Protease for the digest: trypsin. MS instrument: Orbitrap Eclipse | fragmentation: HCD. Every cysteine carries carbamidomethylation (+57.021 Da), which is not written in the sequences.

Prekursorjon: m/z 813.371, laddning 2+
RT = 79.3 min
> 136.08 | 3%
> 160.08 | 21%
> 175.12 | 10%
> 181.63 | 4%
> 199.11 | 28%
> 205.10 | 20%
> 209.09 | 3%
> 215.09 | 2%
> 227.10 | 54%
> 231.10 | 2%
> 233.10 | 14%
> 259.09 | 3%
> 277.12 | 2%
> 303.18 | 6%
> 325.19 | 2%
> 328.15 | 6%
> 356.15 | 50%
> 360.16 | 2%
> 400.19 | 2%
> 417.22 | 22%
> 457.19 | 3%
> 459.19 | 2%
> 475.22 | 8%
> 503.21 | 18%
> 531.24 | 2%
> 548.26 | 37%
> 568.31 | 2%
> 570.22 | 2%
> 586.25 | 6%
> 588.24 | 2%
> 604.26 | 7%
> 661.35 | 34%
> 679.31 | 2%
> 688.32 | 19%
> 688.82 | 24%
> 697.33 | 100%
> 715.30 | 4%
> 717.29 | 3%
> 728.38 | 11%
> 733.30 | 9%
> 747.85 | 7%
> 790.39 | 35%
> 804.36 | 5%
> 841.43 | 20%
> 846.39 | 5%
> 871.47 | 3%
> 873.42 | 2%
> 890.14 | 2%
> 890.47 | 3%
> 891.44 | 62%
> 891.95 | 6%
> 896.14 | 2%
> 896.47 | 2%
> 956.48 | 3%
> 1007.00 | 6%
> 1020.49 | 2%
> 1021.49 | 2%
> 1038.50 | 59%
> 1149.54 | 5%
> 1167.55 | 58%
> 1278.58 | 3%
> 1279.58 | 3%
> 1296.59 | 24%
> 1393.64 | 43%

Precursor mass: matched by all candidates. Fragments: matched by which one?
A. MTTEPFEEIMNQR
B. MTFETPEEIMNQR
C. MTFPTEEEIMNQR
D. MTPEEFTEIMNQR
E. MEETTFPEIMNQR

Option D, MTPEEFTEIMNQR.

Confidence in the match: confident
Annotation:
y1	175.12
int TP	199.11
a2	205.10
int PE-H2O	209.09
b2-H2O	215.09
int PE	227.10
int TE	231.10
b2	233.10
int EE	259.09
int EF	277.12
y2	303.18
int TPE	328.15
int PEE	356.15
y3-NH3	400.19
y3	417.22
int TPEE	457.19
b4	459.19
int TEIM	475.22
int PEEF	503.21
y4-NH3	531.24
y4	548.26
b5-H2O	570.22
b5	588.24
int PEEFT	604.26
y5	661.35
y11-H2O(2+)	688.32
y11-H2O(2+)+i	688.82
y11(2+)	697.33
b6-H2O	717.29
int PEEFTE	733.30
y12(2+)	747.85
y6	790.39
precursor-H2O(2+)	804.36
y7-H2O	873.42
y7	891.44
y8-H2O	1020.49
y8-NH3	1021.49
y8	1038.50
y9-H2O	1149.54
y9	1167.55
y10-H2O	1278.58
y10-H2O+i	1279.58
y10	1296.59
y11	1393.64